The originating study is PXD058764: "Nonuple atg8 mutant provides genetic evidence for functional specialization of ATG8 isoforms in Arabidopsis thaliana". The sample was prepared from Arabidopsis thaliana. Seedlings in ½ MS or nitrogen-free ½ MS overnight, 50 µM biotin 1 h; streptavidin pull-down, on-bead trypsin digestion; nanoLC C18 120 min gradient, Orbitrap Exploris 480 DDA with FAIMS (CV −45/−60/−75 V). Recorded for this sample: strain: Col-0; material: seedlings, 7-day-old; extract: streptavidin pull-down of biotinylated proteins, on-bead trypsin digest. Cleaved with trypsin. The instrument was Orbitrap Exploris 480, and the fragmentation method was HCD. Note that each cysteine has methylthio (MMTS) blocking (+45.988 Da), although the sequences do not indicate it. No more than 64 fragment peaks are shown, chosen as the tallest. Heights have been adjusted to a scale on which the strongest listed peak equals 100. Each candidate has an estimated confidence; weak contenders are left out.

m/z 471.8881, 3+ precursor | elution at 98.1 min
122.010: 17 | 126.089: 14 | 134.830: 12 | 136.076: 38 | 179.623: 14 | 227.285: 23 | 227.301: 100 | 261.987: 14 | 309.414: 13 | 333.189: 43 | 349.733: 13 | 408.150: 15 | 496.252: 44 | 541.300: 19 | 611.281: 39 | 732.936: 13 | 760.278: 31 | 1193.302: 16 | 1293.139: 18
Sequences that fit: {"QVLEALCDYASR": 0.90}
Calculated mass: 1412.6428 Da
Matched intensity: 43%
Bond coverage: 5 of 11
Observed mass: 1412.642 Da
Order taken from the database: Q1-A5, A10-R12
Fragment ions:
136.076 → imm(Y)
333.189 → y3
496.252 → y4
541.300 → b5
611.281 → y5
760.278 → y6